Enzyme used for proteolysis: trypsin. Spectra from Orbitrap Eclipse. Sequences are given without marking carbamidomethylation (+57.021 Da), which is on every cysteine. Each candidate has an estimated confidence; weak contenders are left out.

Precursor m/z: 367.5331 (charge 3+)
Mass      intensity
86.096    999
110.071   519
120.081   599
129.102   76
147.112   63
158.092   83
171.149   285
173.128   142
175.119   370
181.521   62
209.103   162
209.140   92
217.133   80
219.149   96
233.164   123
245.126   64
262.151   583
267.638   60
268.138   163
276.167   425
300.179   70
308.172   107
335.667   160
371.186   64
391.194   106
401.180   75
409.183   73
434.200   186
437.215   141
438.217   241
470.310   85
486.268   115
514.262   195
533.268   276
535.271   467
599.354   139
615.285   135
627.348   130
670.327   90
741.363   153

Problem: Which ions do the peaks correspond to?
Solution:
175.119,y1 +R
262.151,y2 +S
434.200,y4 +GD
533.268,y5 +V
670.327,y6 +H
335.667,y6^2+
741.363,y7 +A
371.186,y7^2+
158.092,y1-17
245.126,y2-17
233.164,a2
209.103,internal-AH
308.172,internal-VAH
409.183,internal-HVGD
86.096,immonium L/I
110.071,immonium H
120.081,immonium F

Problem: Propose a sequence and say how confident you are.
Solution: LFVAHVGDSR (firm, 99%)